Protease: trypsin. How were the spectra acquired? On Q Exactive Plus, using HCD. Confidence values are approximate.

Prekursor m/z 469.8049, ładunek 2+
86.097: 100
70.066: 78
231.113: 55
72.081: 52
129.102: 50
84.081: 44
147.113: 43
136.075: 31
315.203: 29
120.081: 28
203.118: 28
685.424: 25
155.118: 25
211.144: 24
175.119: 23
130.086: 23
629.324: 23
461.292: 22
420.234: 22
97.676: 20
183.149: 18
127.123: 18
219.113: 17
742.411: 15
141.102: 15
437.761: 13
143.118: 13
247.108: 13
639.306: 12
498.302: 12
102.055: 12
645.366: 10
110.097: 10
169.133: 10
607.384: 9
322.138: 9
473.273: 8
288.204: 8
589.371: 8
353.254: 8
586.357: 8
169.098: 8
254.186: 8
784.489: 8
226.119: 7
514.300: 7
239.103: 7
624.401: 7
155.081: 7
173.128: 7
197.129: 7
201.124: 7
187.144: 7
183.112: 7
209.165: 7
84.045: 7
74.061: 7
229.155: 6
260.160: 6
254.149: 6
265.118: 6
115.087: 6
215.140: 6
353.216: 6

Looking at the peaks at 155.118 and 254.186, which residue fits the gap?
It works out to 99.068, which fits valine (V) (residue mass 99.068).

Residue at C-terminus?
K (lysine).

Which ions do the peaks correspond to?
Imm-P at 70.066, Imm-V at 72.081, Imm-K-NH3 at 84.081, Imm-L/I at 86.097, a1 at 127.123, y1-H2O at 129.102, y1-NH3 at 130.086, int AP-CO at 141.102, y1 at 147.113, b1 at 155.118, int AP at 169.098, y2-NH3 at 201.124, b2 at 254.186, y3 at 315.203, b3 at 353.254, prec-NH3^2+ at 461.292, y5 at 473.273, y6 at 586.357, b6-NH3 at 607.384, b6 at 624.401, y7 at 685.424, y8 at 784.489

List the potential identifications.
[Delta:H(2)C(2)]-KVVISAPAK [fairly confident, 85%]

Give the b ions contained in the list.
b1, b2, b3 and b6.